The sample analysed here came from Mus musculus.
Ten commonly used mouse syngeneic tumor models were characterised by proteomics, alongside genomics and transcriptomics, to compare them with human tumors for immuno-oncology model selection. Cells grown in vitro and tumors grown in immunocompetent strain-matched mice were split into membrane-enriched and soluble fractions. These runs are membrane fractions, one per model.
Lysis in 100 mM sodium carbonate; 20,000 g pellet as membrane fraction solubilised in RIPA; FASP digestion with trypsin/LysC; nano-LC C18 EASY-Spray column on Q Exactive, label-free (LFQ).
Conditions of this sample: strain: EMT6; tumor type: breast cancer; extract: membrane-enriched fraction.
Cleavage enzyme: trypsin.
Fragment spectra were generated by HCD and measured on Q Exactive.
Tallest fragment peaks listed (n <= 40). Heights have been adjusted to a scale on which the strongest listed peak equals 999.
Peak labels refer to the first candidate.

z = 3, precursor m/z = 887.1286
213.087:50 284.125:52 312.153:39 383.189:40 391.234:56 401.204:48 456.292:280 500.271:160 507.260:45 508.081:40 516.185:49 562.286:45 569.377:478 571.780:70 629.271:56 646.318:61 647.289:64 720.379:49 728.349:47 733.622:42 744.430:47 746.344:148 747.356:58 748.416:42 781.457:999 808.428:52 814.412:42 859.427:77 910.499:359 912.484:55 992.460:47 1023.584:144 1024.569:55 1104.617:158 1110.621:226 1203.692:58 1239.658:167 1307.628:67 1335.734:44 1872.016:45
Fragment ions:
456.292 → y4+
569.377 → y5+ +L
781.457 → y7+ +PD
391.234 → y7++
910.499 → y8+ +E
1023.584 → y9+ +L
1110.621 → y10+ +S
1239.658 → y11+ +E
647.289 → b7+
746.344 → b8+ +V
859.427 → b9+ +L
1307.628 → b13+
516.185 → b6-H2O+
629.271 → b7-H2O+
728.349 → b8-H2O+
213.087 → internal PD
Matches: {"SC[Carbamidomethyl]GASALVLATEFLESLEPDLPALR": "good, 90%"}
Mods: carbamidomethylation on C2
Precursor error: +2.4 ppm
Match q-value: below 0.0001
Source protein: Long-chain fatty acid transport protein 3 (Slc27a3, O88561)
Precursor neutral mass: 2658.364 Da